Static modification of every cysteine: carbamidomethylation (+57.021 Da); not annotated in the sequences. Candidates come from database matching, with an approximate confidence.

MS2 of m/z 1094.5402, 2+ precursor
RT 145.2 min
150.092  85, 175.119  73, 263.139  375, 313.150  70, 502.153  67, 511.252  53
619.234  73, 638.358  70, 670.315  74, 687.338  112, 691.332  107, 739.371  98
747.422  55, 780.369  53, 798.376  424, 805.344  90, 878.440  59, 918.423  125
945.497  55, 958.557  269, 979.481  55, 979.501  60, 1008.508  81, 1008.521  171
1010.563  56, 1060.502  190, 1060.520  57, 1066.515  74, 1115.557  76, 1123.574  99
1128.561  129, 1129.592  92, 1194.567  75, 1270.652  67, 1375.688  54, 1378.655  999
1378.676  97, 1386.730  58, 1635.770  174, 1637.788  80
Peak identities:
ion	m/z
y2	263.139
y11	1060.502
y13	1270.652
b6	619.234
b8	805.344
b9	918.423
b11	1128.561
b5-H2O	502.153
b17-H2O	1637.788
int(PSAG)	313.150
Leading candidate: EAGM[+15.9949]DVSVLPIPSAGSQAAQPF (low)

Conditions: The analysed material came from Schaalia odontolytica. Experimental condition: material: cell wall; medium: brain heart infusion (BHI) broth; time: 24 h growth; extract: mutanolysin-released cell wall proteins. Cleavage enzyme: trypsin. Acquired on Orbitrap Fusion.